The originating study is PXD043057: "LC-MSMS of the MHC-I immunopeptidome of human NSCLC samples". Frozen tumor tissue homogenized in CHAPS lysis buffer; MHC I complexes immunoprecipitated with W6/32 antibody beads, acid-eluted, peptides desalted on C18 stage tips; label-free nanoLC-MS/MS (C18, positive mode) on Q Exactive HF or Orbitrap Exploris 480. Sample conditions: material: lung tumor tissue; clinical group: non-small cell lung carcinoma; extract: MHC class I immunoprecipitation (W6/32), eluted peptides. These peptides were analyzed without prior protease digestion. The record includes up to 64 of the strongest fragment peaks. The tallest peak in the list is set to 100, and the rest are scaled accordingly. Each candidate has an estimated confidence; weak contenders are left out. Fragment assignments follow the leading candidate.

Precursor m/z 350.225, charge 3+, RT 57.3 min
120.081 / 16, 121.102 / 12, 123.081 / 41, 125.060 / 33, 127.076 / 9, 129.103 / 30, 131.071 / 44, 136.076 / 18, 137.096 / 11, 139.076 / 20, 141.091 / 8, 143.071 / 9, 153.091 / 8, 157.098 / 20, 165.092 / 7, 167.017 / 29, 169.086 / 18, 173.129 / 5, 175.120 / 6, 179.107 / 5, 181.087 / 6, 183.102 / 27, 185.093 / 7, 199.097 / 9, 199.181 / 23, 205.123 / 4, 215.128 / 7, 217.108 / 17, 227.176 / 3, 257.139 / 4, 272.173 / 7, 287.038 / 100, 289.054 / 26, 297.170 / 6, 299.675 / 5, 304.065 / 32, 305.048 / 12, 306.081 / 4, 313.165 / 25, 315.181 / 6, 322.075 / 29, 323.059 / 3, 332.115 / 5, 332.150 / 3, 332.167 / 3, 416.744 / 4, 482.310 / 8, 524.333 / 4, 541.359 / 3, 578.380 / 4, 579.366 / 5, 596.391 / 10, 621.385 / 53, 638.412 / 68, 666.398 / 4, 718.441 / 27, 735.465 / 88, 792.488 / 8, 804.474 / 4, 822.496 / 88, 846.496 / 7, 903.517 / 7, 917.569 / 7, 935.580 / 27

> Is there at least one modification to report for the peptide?
Modifications to report: none.

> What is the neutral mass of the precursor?
Result 1047.653 Da; calc: (m/z − 1.00728) × 3.

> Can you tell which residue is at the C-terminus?
R (arginine).

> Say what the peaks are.
175.120 [y(1)]; 272.173 [y(2)]; 541.359 [y(4)]; 638.412 [y(5)]; 735.465 [y(6)]; 822.496 [y(7)]; 935.580 [y(8)]; 227.176 [b(2)]; 524.333 [y(4)-NH3]; 718.441 [y(6)-NH3]; 917.569 [y(8)-H2O]; 199.181 [a(2)]

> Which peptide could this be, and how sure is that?
LLSPPLRPR, probability 0.99